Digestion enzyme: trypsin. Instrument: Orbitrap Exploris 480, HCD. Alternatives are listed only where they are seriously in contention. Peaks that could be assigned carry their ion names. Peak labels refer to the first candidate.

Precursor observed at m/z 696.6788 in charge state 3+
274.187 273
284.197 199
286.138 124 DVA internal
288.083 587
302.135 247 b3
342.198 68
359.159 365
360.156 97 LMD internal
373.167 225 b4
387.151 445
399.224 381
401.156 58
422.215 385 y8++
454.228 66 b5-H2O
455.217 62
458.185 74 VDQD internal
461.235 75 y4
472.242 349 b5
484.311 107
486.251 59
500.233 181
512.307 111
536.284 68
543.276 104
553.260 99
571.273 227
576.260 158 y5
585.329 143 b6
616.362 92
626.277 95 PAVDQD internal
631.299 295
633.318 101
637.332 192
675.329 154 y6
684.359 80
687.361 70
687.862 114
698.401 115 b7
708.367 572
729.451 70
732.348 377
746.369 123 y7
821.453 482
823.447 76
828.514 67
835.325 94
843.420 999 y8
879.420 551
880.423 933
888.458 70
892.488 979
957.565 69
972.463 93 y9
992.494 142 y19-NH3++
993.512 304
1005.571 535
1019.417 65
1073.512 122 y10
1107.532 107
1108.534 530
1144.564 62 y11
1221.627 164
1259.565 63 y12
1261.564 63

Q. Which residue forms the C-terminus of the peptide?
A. Lysine, i.e. K.

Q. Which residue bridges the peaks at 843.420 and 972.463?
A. The spacing comes out at 129.043. That corresponds to glutamate (E), residue mass 129.043.

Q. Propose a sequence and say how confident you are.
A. SDVAVLLMDATEPAVDQDAK [very high, 99%]
Probable second peptide in the scan: GLLDIFTGGSGPEK (2+, m/z 695.86): b3 284.197, b4 399.224, b5 512.307, y8 732.348, y9 879.420, y11 1107.532